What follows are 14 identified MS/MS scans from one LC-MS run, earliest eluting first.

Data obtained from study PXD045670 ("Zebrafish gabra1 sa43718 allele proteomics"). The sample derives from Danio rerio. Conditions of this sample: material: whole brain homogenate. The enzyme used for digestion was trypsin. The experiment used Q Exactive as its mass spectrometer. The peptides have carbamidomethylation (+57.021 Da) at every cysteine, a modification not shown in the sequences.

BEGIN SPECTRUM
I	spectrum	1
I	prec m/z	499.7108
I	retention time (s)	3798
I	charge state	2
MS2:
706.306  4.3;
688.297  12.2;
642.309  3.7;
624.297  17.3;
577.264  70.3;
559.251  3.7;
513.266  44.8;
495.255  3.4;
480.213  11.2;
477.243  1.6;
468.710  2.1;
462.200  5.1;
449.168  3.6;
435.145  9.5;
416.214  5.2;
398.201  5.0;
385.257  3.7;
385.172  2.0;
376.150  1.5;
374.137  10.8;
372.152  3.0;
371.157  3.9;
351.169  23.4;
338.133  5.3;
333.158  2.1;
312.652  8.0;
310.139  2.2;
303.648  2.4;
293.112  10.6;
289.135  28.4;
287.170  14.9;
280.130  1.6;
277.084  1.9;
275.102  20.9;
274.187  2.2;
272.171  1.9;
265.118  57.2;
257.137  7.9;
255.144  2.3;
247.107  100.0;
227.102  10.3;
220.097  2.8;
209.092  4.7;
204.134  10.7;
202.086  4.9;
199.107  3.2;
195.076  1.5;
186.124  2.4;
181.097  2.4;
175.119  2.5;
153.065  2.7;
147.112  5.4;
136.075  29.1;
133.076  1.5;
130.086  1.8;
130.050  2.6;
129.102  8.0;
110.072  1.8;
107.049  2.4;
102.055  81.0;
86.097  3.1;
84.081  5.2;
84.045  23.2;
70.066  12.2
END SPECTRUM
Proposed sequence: EYEPEM[+15.9949]GK, probability 99%
Intensity explained: 72%
Bonds covered: 6 of 7
Ion assignments: 102.055 [a_1], 577.264 [y_5], 265.118 [a_2], 513.266 [y_5-CH4SO], 136.075 [Imm-Y], 289.135 [y_5²⁺], 351.169 [y_3], 84.045 [Imm-E-H2O], 275.102 [b_2-H2O], 287.170 [y_3-CH4SO], 70.066 [Imm-P], 688.297 [y_6-H2O], 480.213 [y_4], 374.137 [int(PEM[+15.9949])], 204.134 [y_2], 293.112 [b_2], 227.102 [int(EP)], 129.102 [y_1-H2O], 257.137 [y_5-CH4SO²⁺], 147.112 [y_1], 416.214 [y_4-CH4SO], 84.081 [Imm-K-NH3], 462.200 [y_4-H2O], 209.092 [int(EP-H2O)], 706.306 [y_6], 559.251 [y_5-H2O], 642.309 [y_6-CH4SO], 199.107 [int(EP-CO)], 186.124 [y_2-H2O], 333.158 [y_3-H2O], 277.084 [int(EM[+15.9949])], 130.086 [y_1-NH3], 280.130 [y_5-H2O²⁺]

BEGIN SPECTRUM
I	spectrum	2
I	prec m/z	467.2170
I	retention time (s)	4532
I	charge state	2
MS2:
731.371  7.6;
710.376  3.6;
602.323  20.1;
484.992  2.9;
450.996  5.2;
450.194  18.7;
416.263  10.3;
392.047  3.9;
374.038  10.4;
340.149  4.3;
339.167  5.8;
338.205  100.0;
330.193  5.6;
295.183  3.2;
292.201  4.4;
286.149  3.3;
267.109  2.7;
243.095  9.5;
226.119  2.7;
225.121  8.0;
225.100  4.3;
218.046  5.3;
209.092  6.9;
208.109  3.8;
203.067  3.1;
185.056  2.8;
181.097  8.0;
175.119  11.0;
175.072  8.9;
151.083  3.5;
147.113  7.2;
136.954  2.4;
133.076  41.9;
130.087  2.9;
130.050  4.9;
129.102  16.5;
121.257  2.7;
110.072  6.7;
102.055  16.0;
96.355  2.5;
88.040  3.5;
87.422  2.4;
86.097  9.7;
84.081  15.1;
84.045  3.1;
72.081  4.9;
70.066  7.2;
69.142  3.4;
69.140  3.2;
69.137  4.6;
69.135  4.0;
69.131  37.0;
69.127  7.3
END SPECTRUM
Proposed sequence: DSEGELQR, probability 95%
Intensity explained: 20%
Bonds covered: 4 of 7
Ion assignments: 602.323 [y_5], 102.055 [Imm-E], 175.119 [y_1], 416.263 [y_3], 86.097 [Imm-L/I], 175.072 [a_2], 731.371 [y_6], 88.040 [a_1], 286.149 [y_2-NH3], 203.067 [b_2], 84.045 [Imm-E-H2O], 185.056 [b_2-H2O]

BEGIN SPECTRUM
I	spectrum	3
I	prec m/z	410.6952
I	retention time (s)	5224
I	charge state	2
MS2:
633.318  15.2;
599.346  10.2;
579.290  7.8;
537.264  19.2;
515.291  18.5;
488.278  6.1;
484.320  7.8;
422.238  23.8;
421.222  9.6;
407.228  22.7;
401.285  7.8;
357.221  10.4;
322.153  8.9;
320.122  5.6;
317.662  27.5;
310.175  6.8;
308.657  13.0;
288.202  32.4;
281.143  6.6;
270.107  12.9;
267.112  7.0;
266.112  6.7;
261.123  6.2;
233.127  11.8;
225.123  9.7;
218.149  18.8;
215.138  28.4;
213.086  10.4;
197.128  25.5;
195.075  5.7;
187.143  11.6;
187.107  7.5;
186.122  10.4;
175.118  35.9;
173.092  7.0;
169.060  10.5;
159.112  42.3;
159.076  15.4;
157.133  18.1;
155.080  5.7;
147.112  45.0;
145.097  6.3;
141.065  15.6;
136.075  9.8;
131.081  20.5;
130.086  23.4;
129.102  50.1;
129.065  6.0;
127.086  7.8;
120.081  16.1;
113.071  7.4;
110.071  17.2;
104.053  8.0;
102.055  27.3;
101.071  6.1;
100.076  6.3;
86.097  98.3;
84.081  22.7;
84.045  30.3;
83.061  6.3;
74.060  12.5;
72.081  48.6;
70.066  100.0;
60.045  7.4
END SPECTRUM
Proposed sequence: EGPDGFAK, probability 99%
Intensity explained: 40%
Bonds covered: 5 of 7
Ion assignments: 70.066 [Imm-P], 129.102 [y_1-H2O], 147.112 [y_1], 84.045 [Imm-E-H2O], 317.662 [y_6²⁺], 102.055 [a_1], 422.238 [y_4], 130.086 [y_1-NH3], 84.081 [Imm-K-NH3], 537.264 [y_5], 218.149 [y_2], 120.081 [Imm-F], 159.076 [a_2], 308.657 [y_6-H2O²⁺], 270.107 [int(GPD)], 169.060 [b_2-H2O], 266.112 [b_3-H2O], 320.122 [int(DGF)]

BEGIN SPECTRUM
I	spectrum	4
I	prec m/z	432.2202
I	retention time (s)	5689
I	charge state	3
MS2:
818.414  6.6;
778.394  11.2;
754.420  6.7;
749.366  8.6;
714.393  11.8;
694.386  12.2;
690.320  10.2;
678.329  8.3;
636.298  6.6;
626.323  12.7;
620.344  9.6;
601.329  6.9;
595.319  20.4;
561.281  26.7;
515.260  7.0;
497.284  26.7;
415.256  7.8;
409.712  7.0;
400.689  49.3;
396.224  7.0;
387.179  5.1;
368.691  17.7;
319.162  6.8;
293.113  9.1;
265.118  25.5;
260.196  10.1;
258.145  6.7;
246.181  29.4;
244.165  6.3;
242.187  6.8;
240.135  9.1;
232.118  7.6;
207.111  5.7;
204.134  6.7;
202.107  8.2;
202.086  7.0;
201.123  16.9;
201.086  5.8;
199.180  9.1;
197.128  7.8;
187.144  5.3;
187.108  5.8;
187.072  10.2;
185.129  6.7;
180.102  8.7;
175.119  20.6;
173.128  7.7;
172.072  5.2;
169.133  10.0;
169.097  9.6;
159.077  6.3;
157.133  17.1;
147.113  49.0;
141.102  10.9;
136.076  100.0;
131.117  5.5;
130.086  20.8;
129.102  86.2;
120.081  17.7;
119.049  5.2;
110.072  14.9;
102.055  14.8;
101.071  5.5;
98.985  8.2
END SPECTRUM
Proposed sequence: YEALKEPM[+15.9949]AAR, probability 99%
Intensity explained: 29%
Bonds covered: 5 of 10
Ion assignments: 136.076 [Imm-Y], 497.284 [y_5-CH4SO], 561.281 [y_5], 265.118 [a_2], 175.119 [y_1], 102.055 [Imm-E], 626.323 [y_6-CH4SO], 690.320 [y_6], 293.113 [b_2], 409.712 [y_7²⁺], 754.420 [y_7-CH4SO], 818.414 [y_7]

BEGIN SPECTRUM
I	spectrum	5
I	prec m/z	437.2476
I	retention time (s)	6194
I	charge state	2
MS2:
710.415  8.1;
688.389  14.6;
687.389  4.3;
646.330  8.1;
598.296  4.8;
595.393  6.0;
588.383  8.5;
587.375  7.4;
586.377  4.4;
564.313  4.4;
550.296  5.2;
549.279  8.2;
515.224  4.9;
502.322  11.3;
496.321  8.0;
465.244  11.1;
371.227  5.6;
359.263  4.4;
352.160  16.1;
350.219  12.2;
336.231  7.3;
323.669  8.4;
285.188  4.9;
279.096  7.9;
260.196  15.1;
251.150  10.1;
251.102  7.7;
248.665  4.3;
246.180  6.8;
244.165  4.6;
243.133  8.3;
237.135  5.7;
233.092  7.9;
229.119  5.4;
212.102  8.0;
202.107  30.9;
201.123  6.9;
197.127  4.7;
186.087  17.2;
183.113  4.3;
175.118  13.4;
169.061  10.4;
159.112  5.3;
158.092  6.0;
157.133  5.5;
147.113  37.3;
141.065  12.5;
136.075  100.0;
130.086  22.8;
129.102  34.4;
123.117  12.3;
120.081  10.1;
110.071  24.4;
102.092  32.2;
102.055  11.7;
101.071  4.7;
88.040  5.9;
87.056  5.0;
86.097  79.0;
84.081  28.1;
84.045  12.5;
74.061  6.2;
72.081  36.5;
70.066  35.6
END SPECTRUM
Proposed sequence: YDVHLVK, probability 90%
Intensity explained: 54%
Bonds covered: 6 of 6
Ion assignments: 136.075 [Imm-Y], 86.097 [Imm-L/I], 147.113 [y_1], 72.081 [Imm-V], 129.102 [y_1-H2O], 84.081 [Imm-K-NH3], 110.071 [Imm-H], 130.086 [y_1-NH3], 352.160 [int(DVH)], 350.219 [int(VHL)], 465.244 [int(DVHL)], 251.150 [int(HL)], 710.415 [y_6], 496.321 [y_4], 279.096 [b_2], 251.102 [a_2], 246.180 [y_2], 595.393 [y_5], 88.040 [Imm-D], 237.135 [int(VH)], 515.224 [b_4], 359.263 [y_3], 248.665 [y_4²⁺]

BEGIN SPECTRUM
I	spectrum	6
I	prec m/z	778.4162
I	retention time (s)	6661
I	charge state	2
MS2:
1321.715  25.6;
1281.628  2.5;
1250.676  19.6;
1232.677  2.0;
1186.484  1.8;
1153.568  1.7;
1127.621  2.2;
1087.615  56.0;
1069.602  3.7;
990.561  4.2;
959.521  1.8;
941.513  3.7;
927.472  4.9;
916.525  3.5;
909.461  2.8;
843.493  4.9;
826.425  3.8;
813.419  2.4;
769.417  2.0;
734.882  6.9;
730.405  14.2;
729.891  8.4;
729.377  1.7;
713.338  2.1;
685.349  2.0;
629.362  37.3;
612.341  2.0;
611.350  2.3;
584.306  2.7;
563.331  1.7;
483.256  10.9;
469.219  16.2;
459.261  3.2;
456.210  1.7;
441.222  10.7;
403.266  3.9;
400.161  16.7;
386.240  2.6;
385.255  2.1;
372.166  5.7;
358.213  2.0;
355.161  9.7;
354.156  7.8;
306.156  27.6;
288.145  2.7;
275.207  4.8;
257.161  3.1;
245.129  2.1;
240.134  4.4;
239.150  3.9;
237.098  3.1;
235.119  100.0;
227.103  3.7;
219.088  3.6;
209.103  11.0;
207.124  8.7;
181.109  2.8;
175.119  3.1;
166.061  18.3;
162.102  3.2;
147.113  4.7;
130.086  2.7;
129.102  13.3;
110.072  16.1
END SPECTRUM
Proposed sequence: PHAYPFLTPEQKK, probability 99%
Intensity explained: 84%
Bonds covered: 11 of 12
Ion assignments: 235.119 [b_2], 1087.615 [y_9], 629.362 [y_5], 306.156 [b_3], 1321.715 [y_11], 1250.676 [y_10], 469.219 [b_4], 110.072 [Imm-H], 730.405 [y_6], 129.102 [y_1-H2O], 209.103 [int(HA)], 483.256 [int(PEQK)], 441.222 [a_4], 355.161 [int(PEQ)], 207.124 [a_2], 729.891 [y_12²⁺], 372.166 [int(HAY)], 843.493 [y_7], 927.472 [b_8], 275.207 [y_2], 147.113 [y_1], 990.561 [y_8], 403.266 [y_3], 826.425 [b_7], 1069.602 [y_9-H2O], 227.103 [int(PE)], 459.261 [int(PFLT)], 257.161 [int(QK)], 181.109 [int(HA-CO)], 909.461 [b_8-H2O], 288.145 [b_3-H2O], 130.086 [y_1-NH3], 386.240 [y_3-NH3], 1281.628 [b_11], 611.350 [y_5-H2O], 385.255 [y_3-H2O], 713.338 [b_6], 245.129 [int(PF)], 1232.677 [y_10-H2O], 769.417 [precursor-H2O²⁺], 685.349 [a_6], 612.341 [y_5-NH3], 358.213 [int(PFL)], 456.210 [int(TPEQ)], 1153.568 [b_10]

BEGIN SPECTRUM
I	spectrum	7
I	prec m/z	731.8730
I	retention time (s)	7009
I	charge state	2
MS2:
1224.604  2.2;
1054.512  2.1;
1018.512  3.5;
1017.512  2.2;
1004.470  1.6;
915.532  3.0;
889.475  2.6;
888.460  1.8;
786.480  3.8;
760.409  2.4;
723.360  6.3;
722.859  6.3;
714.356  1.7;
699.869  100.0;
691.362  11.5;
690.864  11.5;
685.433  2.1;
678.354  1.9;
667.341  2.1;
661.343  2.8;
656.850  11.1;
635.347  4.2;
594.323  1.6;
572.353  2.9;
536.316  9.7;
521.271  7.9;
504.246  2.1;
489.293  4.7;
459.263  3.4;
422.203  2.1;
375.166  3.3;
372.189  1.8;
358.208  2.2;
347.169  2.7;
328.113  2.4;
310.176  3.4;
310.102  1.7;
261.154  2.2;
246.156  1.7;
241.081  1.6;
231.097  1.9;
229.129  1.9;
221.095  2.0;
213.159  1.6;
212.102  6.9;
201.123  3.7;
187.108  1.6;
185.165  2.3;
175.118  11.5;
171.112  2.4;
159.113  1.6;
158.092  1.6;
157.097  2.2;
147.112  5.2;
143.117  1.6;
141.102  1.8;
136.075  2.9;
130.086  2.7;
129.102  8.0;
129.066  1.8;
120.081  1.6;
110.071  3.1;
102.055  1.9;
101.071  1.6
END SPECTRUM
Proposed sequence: EM[+15.9949]DRETLINVAR, probability 99%
Intensity explained: 53%
Bonds covered: 9 of 11
Ion assignments: 699.869 [precursor-CH4SO²⁺], 175.118 [y_1], 536.316 [y_9²⁺], 723.360 [precursor-NH3²⁺], 722.859 [precursor-H2O²⁺], 635.347 [y_11-CH4SO²⁺], 786.480 [y_7], 459.263 [y_4], 915.532 [y_8], 572.353 [y_5], 328.113 [b_3-CH4SO], 1054.512 [b_9-CH4SO], 685.433 [y_6], 667.341 [y_11²⁺], 229.129 [y_2-NH3], 102.055 [a_1], 246.156 [y_2], 158.092 [y_1-NH3], 1004.470 [b_8]

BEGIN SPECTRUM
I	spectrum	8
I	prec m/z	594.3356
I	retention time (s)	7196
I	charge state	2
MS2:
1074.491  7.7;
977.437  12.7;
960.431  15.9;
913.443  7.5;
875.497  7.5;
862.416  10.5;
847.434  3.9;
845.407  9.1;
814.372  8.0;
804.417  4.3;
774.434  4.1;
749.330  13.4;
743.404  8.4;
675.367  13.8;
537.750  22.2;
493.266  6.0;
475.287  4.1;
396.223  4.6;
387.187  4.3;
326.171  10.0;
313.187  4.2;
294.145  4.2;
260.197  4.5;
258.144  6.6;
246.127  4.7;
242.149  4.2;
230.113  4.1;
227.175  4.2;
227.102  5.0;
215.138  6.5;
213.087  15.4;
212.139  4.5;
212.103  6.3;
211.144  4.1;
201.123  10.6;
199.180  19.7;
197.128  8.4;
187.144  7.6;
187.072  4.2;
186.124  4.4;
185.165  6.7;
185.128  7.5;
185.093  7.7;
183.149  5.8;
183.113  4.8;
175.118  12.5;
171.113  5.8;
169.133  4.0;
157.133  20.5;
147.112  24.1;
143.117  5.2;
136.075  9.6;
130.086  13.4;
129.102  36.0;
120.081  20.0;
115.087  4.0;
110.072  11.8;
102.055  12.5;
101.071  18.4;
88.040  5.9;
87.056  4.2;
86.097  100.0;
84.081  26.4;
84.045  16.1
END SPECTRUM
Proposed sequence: AIQTVAESLQK, probability 99%
Intensity explained: 46%
Bonds covered: 6 of 10
Ion assignments: 86.097 [Imm-L/I], 129.102 [y_1-H2O], 84.081 [Imm-K-NH3], 147.112 [y_1], 157.133 [a_2], 101.071 [Imm-Q], 84.045 [Imm-E-H2O], 675.367 [y_6], 130.086 [y_1-NH3], 102.055 [Imm-E], 185.128 [b_2], 258.144 [y_2-NH3], 493.266 [y_9-H2O²⁺], 396.223 [b_4-H2O], 387.187 [int(VAES)], 313.187 [b_3], 475.287 [y_4], 774.434 [y_7]

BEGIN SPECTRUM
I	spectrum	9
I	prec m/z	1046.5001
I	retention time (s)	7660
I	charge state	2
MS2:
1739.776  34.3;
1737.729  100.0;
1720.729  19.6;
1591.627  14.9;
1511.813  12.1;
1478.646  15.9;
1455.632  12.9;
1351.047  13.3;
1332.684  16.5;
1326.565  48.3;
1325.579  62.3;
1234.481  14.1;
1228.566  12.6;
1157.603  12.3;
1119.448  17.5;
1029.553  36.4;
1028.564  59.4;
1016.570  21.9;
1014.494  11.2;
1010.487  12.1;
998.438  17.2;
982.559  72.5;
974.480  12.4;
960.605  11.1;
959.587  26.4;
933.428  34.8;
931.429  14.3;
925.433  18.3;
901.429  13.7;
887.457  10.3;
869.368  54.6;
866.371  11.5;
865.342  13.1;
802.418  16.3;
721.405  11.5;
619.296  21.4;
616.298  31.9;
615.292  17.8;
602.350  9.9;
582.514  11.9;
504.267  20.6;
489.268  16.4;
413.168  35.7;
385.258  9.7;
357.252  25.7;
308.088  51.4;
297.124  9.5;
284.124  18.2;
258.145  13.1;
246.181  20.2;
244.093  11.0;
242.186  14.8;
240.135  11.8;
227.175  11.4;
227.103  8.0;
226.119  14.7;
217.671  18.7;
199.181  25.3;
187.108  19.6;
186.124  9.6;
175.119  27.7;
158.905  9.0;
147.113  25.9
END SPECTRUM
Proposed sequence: LLKPGEEPTEYTDDEEVK, probability 90%
Intensity explained: 33%
Bonds covered: 8 of 17
Ion assignments: 1737.729 [y_15], 1325.579 [y_11], 869.368 [y_15²⁺], 413.168 [int(PGEE)], 933.428 [y_16²⁺], 147.113 [y_1], 199.181 [a_2], 619.296 [y_5], 504.267 [y_4], 246.181 [y_2], 1720.729 [y_15-NH3], 284.124 [int(PGE)], 998.438 [y_8], 227.175 [b_2]

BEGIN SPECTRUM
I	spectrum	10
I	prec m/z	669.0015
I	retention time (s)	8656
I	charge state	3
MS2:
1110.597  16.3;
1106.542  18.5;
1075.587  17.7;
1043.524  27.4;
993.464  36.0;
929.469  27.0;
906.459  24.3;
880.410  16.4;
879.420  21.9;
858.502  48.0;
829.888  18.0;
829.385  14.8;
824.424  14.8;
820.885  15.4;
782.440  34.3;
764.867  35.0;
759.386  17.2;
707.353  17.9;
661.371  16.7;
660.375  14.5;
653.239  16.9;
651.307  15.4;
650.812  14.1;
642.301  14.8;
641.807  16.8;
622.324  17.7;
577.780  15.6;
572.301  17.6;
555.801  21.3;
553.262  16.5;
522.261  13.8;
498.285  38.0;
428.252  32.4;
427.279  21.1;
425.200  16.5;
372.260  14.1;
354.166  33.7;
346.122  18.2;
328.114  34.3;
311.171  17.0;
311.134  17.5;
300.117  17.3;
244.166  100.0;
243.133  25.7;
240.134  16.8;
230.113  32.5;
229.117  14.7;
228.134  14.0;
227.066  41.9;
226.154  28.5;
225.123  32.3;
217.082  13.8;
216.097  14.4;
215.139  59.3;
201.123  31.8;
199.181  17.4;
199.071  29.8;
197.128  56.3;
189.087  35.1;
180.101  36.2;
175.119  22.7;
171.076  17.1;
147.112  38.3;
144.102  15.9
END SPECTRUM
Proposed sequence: ELEAQVTQLNEQM[+15.9949]NTLK, probability 90%
Intensity explained: 22%
Bonds covered: 6 of 16
Ion assignments: 215.139 [a_2], 147.112 [y_1], 993.464 [y_8], 354.166 [b_3-H2O], 225.123 [b_2-H2O], 929.469 [y_16-H2O²⁺], 243.133 [b_2], 879.420 [y_7], 1106.542 [y_9], 622.324 [y_5], 425.200 [b_4-H2O], 553.262 [b_5-H2O]

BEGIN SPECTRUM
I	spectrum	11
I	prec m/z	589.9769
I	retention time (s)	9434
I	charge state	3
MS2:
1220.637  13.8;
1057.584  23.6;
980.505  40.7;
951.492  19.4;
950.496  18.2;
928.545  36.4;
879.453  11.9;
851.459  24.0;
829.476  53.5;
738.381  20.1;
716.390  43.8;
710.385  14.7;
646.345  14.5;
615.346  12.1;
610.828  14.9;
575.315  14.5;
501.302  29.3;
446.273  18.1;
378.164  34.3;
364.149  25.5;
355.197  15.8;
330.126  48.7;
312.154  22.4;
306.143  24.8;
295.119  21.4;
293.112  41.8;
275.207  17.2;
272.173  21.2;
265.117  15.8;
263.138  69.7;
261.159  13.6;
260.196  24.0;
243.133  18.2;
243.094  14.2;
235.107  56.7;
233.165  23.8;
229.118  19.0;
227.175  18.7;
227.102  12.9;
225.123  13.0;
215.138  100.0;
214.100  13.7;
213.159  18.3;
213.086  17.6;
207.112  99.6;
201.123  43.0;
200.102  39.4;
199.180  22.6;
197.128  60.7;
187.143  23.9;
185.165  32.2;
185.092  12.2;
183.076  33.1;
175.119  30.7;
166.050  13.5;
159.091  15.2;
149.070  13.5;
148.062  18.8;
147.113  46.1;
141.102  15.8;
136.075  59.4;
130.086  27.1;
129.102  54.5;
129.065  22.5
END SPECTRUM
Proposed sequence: EISFAYEVLTNPEKK, probability 99%
Intensity explained: 36%
Bonds covered: 11 of 14
Ion assignments: 215.138 [a_2], 136.075 [Imm-Y], 129.102 [y_1-H2O], 829.476 [y_7], 147.113 [y_1], 716.390 [y_6], 928.545 [y_8], 501.302 [y_4], 130.086 [y_1-NH3], 364.149 [int(AYE)], 306.143 [int(SFA)], 1057.584 [y_9], 312.154 [b_3-H2O], 243.133 [b_2], 275.207 [y_2], 355.197 [int(PEK)], 610.828 [y_10²⁺], 646.345 [y_11²⁺], 1220.637 [y_10], 225.123 [b_2-H2O], 615.346 [y_5]
Likely also present: AQELYEWIK (2+), giving 200.102 [b_2], 260.196 [y_2], 446.273 [y_3], 575.315 [y_4], 738.381 [y_5], 851.459 [y_6], 980.505 [y_7]

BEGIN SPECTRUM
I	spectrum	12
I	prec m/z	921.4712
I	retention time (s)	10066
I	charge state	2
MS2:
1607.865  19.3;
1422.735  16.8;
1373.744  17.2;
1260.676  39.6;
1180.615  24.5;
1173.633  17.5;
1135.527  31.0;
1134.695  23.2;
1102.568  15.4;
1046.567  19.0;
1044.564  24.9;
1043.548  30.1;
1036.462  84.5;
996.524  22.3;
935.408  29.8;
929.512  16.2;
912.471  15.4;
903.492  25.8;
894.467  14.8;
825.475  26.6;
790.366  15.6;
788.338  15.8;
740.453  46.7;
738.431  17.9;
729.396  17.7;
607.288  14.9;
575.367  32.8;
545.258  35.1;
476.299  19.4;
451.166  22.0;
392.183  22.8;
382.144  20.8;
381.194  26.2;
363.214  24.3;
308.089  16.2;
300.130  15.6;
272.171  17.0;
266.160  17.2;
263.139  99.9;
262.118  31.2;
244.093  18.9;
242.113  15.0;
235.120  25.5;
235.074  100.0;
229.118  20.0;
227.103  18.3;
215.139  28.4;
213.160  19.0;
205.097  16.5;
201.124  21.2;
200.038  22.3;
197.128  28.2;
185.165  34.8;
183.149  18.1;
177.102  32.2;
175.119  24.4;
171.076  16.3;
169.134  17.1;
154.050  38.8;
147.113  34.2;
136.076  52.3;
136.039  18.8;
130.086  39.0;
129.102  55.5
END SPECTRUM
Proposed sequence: SM[+15.9949]FSLSNGVYPHKLVF, probability 90%
Intensity explained: 27%
Bonds covered: 7 of 15
Ion assignments: 235.074 [b_2], 136.076 [Imm-Y], 740.453 [y_6], 1260.676 [y_11], 575.367 [int(PHKLV)], 903.492 [y_7], 363.214 [int(PHK)], 451.166 [b_4-H2O], 382.144 [b_3], 476.299 [int(PHKL)], 1607.865 [y_14], 1173.633 [y_10], 1373.744 [y_12], 171.076 [b_2-CH4SO], 912.471 [precursor-H2O²⁺]

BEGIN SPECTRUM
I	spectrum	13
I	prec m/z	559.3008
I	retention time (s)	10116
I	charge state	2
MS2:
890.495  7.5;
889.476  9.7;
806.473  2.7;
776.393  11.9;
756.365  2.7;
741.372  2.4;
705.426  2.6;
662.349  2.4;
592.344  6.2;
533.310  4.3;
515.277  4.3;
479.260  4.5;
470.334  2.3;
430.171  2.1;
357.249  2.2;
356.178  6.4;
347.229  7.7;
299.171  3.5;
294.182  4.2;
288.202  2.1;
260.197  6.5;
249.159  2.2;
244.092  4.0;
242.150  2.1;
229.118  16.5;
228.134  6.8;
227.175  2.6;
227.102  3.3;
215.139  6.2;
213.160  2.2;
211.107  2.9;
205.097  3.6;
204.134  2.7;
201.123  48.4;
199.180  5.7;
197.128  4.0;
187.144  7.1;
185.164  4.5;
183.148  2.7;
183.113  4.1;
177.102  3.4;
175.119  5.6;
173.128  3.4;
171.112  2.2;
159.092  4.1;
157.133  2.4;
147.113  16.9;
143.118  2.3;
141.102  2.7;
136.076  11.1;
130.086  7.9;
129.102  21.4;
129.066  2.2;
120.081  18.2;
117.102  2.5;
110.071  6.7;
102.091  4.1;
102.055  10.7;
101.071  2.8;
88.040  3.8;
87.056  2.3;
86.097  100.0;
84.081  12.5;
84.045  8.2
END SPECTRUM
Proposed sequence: DLINEWSLK, probability 99%
Intensity explained: 66%
Bonds covered: 7 of 8
Ion assignments: 86.097 [Imm-L/I], 201.123 [a_2], 129.102 [y_1-H2O], 147.113 [y_1], 229.118 [b_2], 84.081 [Imm-K-NH3], 776.393 [y_6], 102.055 [Imm-E], 889.476 [y_7], 84.045 [Imm-E-H2O], 130.086 [y_1-NH3], 347.229 [y_3], 228.134 [int(IN)], 260.197 [y_2], 199.180 [int(LI-CO)], 533.310 [y_4], 159.092 [Imm-W], 244.092 [int(NE)], 88.040 [a_1], 211.107 [b_2-H2O], 227.175 [int(LI)], 662.349 [y_5], 87.056 [Imm-N], 430.171 [int(NEW)]
Likely also present: LKGTDPEETILNAFK (3+), giving 294.182 [y_2], 479.260 [y_4], 592.344 [y_5], 705.426 [y_6], 741.372 [b_7], 806.473 [y_7]

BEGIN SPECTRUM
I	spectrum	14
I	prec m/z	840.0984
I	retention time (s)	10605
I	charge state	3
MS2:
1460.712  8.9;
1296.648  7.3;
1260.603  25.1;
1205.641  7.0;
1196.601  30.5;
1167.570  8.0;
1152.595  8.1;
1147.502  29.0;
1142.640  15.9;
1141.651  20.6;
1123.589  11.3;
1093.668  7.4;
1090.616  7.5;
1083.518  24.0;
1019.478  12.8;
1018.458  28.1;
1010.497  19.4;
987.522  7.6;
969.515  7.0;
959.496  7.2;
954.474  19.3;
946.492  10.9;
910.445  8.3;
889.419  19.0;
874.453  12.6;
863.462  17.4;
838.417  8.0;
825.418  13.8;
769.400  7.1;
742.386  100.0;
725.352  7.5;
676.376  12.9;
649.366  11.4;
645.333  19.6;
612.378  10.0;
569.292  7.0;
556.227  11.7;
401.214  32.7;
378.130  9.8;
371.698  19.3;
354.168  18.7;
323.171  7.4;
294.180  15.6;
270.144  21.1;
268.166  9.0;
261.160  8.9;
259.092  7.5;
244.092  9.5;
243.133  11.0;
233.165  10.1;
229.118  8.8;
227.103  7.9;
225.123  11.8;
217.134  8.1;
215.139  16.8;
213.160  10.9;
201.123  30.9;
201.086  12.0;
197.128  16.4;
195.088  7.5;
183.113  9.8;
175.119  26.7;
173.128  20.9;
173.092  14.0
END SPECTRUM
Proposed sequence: LSSIASTDVLATVLEEM[+15.9949]PPFPER, probability 99%
Intensity explained: 55%
Bonds covered: 12 of 22
Ion assignments: 742.386 [y_6], 401.214 [y_3], 201.123 [b_2], 1147.502 [y_9], 1018.458 [y_8], 175.119 [y_1], 1260.603 [y_10], 270.144 [b_3-H2O], 173.128 [a_2], 645.333 [y_5], 371.698 [y_6²⁺], 889.419 [y_7], 863.462 [y_15-H2O²⁺], 215.139 [int(LE-CO)], 173.092 [int(AT)], 874.453 [b_9], 225.123 [int(LE-H2O)], 243.133 [int(LE)], 213.160 [int(VL)], 183.113 [b_2-H2O], 1460.712 [y_12], 227.103 [int(PE)], 987.522 [b_10], 725.352 [y_6-NH3], 259.092 [int(EE)], 323.171 [y_5²⁺], 969.515 [b_10-H2O]